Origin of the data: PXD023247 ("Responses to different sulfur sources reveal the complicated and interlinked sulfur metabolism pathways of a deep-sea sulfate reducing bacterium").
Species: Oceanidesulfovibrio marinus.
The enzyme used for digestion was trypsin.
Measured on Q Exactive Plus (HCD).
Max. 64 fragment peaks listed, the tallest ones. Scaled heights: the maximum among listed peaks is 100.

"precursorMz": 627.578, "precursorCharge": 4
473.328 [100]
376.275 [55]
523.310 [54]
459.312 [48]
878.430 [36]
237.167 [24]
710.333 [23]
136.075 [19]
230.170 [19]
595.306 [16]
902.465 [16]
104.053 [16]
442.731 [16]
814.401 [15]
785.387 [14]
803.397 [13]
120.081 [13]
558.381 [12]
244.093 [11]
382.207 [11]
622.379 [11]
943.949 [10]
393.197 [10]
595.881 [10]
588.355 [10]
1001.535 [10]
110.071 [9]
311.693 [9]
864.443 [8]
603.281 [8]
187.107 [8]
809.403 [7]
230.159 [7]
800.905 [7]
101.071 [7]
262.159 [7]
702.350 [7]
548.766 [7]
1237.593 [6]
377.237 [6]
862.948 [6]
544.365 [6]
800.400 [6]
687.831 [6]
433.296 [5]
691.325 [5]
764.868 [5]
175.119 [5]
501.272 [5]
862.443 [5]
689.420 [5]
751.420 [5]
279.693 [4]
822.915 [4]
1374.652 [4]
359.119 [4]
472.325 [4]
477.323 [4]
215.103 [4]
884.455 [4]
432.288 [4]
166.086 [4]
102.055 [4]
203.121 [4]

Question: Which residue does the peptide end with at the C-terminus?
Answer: K, that is, lysine.

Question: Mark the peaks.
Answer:
y(1)	376.28
y(2)	473.33
y(2)^2	237.17
y(3)	588.36
y(4)	751.42
y(8)	1237.59
b(3)	603.28
b(4)	702.35
b(5)	803.40
b(6)	902.47
b(7)	1001.54
y(5)-17	862.44
b(5)-18	785.39
b(6)-18	884.46
int. NED	359.12
immonium Q	101.07
immonium E	102.06
immonium Y	136.08
intact tag	230.17

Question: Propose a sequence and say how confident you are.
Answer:
* (tmt)-EEDVTVVLGVNEDQYDPK(tmt), probability 0.99

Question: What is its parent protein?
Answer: Glyceraldehyde-3-phosphate dehydrogenase (gap, A0A6P1ZJK8), residues 128 to 145.

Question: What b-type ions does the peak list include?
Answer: b3, b4, b5, b6 and b7.

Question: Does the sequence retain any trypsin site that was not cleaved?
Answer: There are none.

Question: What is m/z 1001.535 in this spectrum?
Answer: m/z 1001.535 is b(7): the first 7 residues (EEDVTVV), charge 1+.